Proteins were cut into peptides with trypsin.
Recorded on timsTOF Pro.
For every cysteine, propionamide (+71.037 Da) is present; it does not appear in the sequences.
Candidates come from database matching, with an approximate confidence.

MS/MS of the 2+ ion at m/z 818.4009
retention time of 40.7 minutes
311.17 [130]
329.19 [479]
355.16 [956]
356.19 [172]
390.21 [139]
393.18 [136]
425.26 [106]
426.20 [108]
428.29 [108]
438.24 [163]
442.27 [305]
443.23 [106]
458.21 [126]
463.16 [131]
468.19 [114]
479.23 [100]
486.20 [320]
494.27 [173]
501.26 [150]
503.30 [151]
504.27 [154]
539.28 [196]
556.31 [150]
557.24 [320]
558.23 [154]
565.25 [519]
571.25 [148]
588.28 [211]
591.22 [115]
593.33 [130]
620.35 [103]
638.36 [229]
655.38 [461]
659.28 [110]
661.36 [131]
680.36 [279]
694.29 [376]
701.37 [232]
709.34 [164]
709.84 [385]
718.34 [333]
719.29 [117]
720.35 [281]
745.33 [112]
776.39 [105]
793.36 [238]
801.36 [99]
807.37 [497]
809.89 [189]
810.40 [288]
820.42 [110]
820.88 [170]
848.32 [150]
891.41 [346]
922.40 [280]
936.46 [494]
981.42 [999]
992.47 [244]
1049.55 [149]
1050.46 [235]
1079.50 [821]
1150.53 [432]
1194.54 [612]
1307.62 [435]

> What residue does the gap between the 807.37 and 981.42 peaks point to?
A residue mass of 174.05, that of cysteine (C) with propionamide, matches the observed gap of 174.05.

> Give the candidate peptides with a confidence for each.
TVQLNVCSSEEVEK
Match confidence: 0.99

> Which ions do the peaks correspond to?
- 981.42: y8
- 1194.54: y10
- 807.37: y7
- 329.19: b3
- 655.38: b6
- 1307.62: y11
- 709.84: y12-NH3++
- 718.34: y12++
- 442.27: b4
- 810.40: precursor-NH3++ M+1
- 720.35: y6
- 638.36: b6-NH3
- 539.28: b5-NH3
- 809.89: precursor-NH3++
- 356.19: QLN internal
- 709.34: y12-H2O++
- 504.27: y4
- 556.31: b5
- 311.17: b3-H2O